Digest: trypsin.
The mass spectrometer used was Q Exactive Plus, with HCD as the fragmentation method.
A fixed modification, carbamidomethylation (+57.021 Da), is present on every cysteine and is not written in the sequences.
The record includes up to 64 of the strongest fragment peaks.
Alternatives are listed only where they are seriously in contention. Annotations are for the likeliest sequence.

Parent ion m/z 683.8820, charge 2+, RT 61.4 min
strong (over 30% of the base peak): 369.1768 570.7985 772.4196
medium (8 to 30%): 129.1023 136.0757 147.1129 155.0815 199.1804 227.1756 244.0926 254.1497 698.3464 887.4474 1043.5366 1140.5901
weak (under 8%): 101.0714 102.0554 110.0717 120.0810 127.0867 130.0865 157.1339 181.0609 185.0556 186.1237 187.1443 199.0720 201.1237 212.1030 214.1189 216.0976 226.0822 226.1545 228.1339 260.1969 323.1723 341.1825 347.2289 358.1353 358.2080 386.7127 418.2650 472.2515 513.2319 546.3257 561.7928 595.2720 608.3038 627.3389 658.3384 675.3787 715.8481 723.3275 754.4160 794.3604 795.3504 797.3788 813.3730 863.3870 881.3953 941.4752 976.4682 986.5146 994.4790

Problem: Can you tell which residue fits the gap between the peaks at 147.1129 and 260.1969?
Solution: The separation is 113.0840, consistent with leucine or isoleucine (L/I) at residue mass 113.0841.

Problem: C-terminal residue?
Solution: That is lysine (K).

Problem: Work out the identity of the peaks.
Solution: {"y1": 147.1129, "y2": 260.1969, "y3": 347.2289, "y4": 418.2650, "y6": 546.3257, "y8": 772.4196, "y8^2": 386.7127, "y9": 887.4474, "y10": 986.5146, "y11": 1043.5366, "y12": 1140.5901, "y12^2": 570.7985, "y13^2": 627.3389, "b2": 227.1756, "y1-18": 129.1023, "y1-17": 130.0865, "y7-17": 658.3384, "y8-18": 754.4160, "y12-18^2": 561.7928, "a2": 199.1804, "internal-PG-28": 127.0867, "internal-PG": 155.0815, "internal-SI": 201.1237, "internal-PGV": 254.1497, "internal-PGVD": 369.1768, "internal-PEGAAS": 513.2319, "internal-PGVDPE": 595.2720, "Imm-E": 102.0554}

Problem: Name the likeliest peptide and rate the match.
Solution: ILPGVDPEGAASIK (0.99)

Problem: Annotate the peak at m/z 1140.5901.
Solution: The annotation at m/z 1140.5901 is y12, which stands for the last 12 residues (PGVDPEGAASIK), charge 1+.

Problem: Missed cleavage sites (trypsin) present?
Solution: None were missed.

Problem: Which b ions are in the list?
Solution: b2.